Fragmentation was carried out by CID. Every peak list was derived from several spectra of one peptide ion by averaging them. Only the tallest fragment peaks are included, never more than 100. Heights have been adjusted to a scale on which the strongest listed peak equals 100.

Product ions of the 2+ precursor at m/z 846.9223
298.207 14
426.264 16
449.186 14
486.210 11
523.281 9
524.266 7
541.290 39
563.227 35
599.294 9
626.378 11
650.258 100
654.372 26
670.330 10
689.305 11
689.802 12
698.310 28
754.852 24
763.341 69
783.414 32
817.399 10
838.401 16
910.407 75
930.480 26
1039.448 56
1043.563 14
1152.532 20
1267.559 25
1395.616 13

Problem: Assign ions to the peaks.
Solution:
b3+ 298.207
b4+ 426.264
y3+ 449.186
int. QDLE 486.210
b5-H2O+ 523.281
b5-NH3+ 524.266
b5+ 541.290
y4+ 563.227
a6+ 626.378
y5+ 650.258
b6+ 654.372
y11-H2O++ 689.305
y11-NH3++ 689.802
y11++ 698.310
y12++ 754.852
y6+ 763.341
b7+ 783.414
prec-NH3++ 838.401
y7+ 910.407
b8+ 930.480
y8+ 1039.448
b9+ 1043.563
y9+ 1152.532
y10+ 1267.559
y11+ 1395.616

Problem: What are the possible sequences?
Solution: ALIQDLEFLSNNC[+57.0215]R, probability 99%

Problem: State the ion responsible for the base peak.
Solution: What appears at m/z 650.258 is y5+, namely the last 5 residues (SNNCR), charge 1+.

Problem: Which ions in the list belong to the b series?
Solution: b3, b4, b5, b6, b7, b8 and b9.

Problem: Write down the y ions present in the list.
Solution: y3, y4, y5, y6, y7, y8, y9, y10, y11 and y12.